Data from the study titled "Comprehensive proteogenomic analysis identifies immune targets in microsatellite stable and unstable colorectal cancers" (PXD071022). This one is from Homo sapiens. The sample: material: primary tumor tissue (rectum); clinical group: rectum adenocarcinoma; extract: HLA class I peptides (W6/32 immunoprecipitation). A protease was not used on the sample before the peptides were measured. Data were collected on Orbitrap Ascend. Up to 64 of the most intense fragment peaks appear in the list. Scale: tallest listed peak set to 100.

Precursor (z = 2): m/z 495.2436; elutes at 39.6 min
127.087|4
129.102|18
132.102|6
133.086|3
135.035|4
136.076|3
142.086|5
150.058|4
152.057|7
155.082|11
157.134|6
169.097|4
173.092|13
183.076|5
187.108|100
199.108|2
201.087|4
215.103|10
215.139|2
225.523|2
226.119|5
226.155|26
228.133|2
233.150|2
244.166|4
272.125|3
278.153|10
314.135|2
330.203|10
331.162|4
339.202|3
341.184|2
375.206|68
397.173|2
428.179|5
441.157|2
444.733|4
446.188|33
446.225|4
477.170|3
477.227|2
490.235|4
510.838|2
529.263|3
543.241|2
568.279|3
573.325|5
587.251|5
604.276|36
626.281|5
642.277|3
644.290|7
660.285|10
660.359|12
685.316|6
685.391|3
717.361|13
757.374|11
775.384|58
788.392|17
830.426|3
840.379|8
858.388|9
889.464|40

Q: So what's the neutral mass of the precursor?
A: Subtract 1.00728 from the m/z and multiply the result by 2: 988.473 Da.

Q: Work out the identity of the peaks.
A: y1 at 132.102 | y2 at 233.150 | y3 at 330.203 | y5 at 573.325 | y6 at 660.359 | y7 at 775.384 | b2 at 215.103 | b6 at 660.285 | b8 at 858.388 | y2-H2O at 215.139 | y7-H2O at 757.374 | b6-H2O at 642.277 | b8-H2O at 840.379 | a2 at 187.108 | int(DPT) at 314.135 | int(DSK) at 331.162 | int(KDP) at 341.184 | int(DSKD) at 446.188

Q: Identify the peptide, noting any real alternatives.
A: {"DVDSKDPTL": "99%"}
Further peaks fit a co-eluting peptide: EAALNDPKM/2 at m/z 494.74, with y1 at 150.058 | b2 at 201.087 | b3 at 272.125 | y2 at 278.153 | y3 at 375.206 | y4 at 490.235 | y5 at 604.276 | y6 at 717.361